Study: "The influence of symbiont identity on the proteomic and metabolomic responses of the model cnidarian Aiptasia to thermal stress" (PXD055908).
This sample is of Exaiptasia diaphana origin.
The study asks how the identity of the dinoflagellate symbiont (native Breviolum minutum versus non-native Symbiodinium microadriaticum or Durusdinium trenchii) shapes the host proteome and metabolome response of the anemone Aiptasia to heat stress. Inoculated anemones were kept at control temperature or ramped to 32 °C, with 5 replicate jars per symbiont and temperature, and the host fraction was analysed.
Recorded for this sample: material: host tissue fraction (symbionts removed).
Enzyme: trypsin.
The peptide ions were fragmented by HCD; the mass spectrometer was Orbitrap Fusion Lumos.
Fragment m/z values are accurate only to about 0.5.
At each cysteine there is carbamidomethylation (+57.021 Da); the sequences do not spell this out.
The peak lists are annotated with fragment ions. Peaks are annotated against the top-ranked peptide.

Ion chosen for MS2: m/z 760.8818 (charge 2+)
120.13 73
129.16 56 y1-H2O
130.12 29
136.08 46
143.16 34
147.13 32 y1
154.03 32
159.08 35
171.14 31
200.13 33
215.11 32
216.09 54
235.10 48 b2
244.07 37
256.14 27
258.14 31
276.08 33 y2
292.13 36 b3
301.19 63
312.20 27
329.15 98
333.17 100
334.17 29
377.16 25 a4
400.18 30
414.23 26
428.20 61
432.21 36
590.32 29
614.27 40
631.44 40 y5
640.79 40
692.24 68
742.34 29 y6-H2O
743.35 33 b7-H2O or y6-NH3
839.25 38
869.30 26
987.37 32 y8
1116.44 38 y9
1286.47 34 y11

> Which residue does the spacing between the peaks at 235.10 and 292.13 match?
The spacing comes out at 57.03. That corresponds to glycine (G), residue mass 57.02.

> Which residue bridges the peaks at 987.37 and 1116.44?
Here the gap is 129.07, a match for glutamate (E) with its residue mass of 129.04.

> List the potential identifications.
#1 SM[Oxidation]GLENIEELIEK (prob. 0.99)

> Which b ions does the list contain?
b2 and b3.

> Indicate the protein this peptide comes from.
Glycine cleavage system P-protein N-terminal domain-containing protein (A0A913X937), residues 71 to 83.

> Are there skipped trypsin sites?
No, none.

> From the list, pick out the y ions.
y1, y2, y5, y8, y9 and y11.